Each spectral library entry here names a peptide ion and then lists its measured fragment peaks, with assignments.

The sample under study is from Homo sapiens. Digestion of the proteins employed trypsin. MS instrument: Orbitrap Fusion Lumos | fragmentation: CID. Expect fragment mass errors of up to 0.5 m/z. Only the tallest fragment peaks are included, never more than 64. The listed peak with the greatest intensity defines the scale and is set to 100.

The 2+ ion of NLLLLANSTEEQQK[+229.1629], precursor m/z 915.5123
(862.05,100)
(1192.70,32) "y8"
(1263.70,30) "y9"
(890.52,22) "y5"
(895.98,21)
(897.78,21)
(1078.63,19) "y7"
(761.51,18) "y4"
(991.58,17) "y6"
(1454.82,16) "b13"
(1376.81,15) "y10"
(376.31,14) "y1"
(632.46,14) "y3"
(567.44,12) "b5"
(985.73,12)
(504.40,11) "y2"
(1246.70,11) "y9-NH3"
(1326.80,11) "b12"
(454.34,10) "b4"
(839.56,10) "b8"
(816.53,9)
(621.49,9) "b6-NH3"
(638.44,9) "b6"
(1198.68,9) "b11"
(341.27,8) "b3"
(1175.64,8) "y8-NH3"
(774.53,8)
(888.63,8)
(730.54,7)
(802.01,7) "y12++"
(752.60,7) "b7"
(544.43,7)
(1359.78,6) "y10-NH3"
(745.47,6) "y11++"
(906.56,6) "p-H2O++"
(1051.59,6) "b10-H2O"
(898.69,6)
(1228.81,5)
(847.84,5)
(1091.97,5)
(735.61,5) "b7-NH3"
(1069.63,5) "b10"
(1489.90,5) "y11"
(886.67,5)
(889.57,5)
(758.64,4)
(550.36,4) "b5-NH3"
(775.53,4)
(708.74,4)
(1166.61,4)
(793.32,4)
(1174.65,4) "y8-H2O"
(1167.57,4)
(822.51,4) "b8-NH3"
(880.01,4)
(1437.73,4) "b13-NH3"
(970.36,4)
(561.39,4)
(1227.73,4)
(896.72,4)
(673.39,3)
(731.50,3)
(508.31,3)
(971.36,3)
Conf.: 99%

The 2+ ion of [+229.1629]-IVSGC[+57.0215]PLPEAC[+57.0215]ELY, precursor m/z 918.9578
(956.69,100) "b7"
(881.44,63) "y7"
(828.48,36)
(746.52,22) "b5"
(772.00,20)
(1091.55,16) "y9"
(1253.76,13) "b10"
(700.34,13)
(1182.71,13) "b9"
(1395.69,12) "y12"
(587.26,10)
(442.40,9) "b2"
(1494.72,6) "y13"
(726.47,6)
(1542.80,5) "b12"
(1413.73,5) "b11"
(627.39,4)
(343.32,4) "b1"
(584.27,4) "y4"
(1308.66,4) "y11"
(403.23,4)
(882.54,4) "y7 isotope"
(655.42,3) "y5"
(955.60,3)
(529.40,3) "b3"
(763.01,2)
(819.50,2)
(902.45,2)
(901.15,2)
(586.42,2) "b4"
(1190.11,2)
(910.36,2)
(469.23,2)
(474.22,2)
(1251.62,2) "y10"
(797.42,2)
(707.38,2)
(672.45,2)
(814.37,2)
(891.72,1)
(806.17,1)
(661.94,1)
(1606.81,1)
(853.41,1)
(892.64,1)
(376.32,1)
(1092.43,1) "y9 isotope"
(682.57,1)
(361.11,1)
(961.80,1)
(1001.60,1)
(315.32,1)
(1254.58,1) "b10 isotope"
(1100.52,1)
(1095.64,1)
(753.57,1)
(880.03,1)
(863.54,1)
(496.18,1)
(896.25,1)
(878.05,1)
(794.26,1)
(1045.85,1)
Conf.: 99%